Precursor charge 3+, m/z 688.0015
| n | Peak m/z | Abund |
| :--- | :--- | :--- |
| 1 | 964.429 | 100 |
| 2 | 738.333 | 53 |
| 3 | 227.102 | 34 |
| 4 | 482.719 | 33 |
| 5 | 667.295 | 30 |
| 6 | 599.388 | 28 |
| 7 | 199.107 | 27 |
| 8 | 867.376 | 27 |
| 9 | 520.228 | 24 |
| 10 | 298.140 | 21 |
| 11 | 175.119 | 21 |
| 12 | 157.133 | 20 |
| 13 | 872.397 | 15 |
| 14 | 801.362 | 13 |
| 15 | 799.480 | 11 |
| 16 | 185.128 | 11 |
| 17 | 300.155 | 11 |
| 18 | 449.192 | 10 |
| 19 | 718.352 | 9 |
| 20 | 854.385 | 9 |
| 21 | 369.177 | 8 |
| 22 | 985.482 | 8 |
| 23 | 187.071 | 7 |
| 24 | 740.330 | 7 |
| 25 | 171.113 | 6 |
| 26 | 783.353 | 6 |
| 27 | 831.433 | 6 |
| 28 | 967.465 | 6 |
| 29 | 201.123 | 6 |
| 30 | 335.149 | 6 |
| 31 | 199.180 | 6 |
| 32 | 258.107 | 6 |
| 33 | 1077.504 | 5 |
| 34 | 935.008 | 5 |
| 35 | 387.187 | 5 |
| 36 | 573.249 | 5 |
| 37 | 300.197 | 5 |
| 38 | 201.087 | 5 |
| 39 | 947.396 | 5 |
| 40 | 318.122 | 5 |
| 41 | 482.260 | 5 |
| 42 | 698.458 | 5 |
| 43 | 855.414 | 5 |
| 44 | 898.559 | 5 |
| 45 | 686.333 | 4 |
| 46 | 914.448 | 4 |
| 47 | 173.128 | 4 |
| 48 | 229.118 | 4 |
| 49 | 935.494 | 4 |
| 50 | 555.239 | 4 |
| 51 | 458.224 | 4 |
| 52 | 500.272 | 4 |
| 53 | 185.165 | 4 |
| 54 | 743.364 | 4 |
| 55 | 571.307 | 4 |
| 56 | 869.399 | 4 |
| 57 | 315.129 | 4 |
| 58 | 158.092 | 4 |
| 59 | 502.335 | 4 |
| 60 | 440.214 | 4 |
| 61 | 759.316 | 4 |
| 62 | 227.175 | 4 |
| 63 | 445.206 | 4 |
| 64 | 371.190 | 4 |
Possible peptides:
* ALDGESLDALLPEAFANC[Carbamidomethyl]R - secure
Explained intensity: 78%
Backbone bonds with an ion: 15 of 18
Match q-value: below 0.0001
Source protein: Protein translocase subunit SecA 1 (secA1, Q5LWK0)
Residues: 56-74
Precursor neutral mass: 2060.983 Da
Order not fixed by the main ion series: A1-L2, G4-S6
Ion assignments: 157.133 (a2) | 158.092 (y1-NH3) | 173.128 (int. SL-CO) | 175.119 (y1) | 185.128 (b2) | 187.071 (int. GE) | 199.107 (int. PE-CO) | 199.180 (int. LL-CO) | 201.087 (int. EA) | 201.123 (int. SL) | 227.102 (int. PE) | 227.175 (int. LL) | 229.118 (int. LD) | 298.140 (int. PEA) | 300.155 (b3) | 318.122 (y2-NH3) | 335.149 (y2) | 387.187 (int. GESL) | 445.206 (int. PEAF) | 449.192 (y3) | 482.719 (y8^2+) | 520.228 (y4) | 555.239 (b6-H2O) | 573.249 (b6) | 667.295 (y5) | 686.333 (b7) | 738.333 (y6) | 783.353 (b8-H2O) | 801.362 (b8) | 854.385 (b9-H2O) | 867.376 (y7) | 872.397 (b9) | 947.396 (y8-NH3) | 964.429 (y8) | 967.465 (b10-H2O) | 985.482 (b10) | 1077.504 (y9)

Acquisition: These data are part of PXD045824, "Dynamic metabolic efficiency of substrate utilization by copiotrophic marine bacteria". Organisms in this study: Alteromonas macleodii and Ruegeria pomeroyi DSS-3. Sample details: strain: DSS-3; material: cells; medium: glucose + acetate. The peptides come from proteins digested with trypsin. Mass spectrometer: Orbitrap Fusion.